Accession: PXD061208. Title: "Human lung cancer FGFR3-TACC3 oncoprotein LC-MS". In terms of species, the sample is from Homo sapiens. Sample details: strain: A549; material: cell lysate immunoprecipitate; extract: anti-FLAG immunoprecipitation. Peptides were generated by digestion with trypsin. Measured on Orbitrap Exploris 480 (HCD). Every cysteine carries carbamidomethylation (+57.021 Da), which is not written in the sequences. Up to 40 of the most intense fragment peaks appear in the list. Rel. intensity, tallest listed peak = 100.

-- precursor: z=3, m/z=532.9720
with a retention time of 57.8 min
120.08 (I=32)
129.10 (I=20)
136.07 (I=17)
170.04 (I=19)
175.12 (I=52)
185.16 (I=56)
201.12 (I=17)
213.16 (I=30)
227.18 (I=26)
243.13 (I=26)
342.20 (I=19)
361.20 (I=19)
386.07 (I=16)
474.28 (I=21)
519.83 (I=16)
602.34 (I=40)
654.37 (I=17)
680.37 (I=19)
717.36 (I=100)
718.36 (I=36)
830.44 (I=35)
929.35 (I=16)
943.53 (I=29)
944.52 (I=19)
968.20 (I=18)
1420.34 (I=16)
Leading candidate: VLELAQLLDQIWR
Reliability: confident
Mods: none
Molecular formula: C74H121N19O20
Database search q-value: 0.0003
Organism: Homo sapiens
Residues whose order the peaks leave open: V1-L2, L4-Q6
Assigned peaks: 175.12 y1 | 361.20 y2 | 474.28 y3 | 602.34 y4 | 717.36 y5 | 830.44 y6 | 943.53 y7 | 213.16 b2 | 342.20 b3 | 654.37 b6 | 185.16 a2 | 227.18 internal-LL | 243.13 internal-LE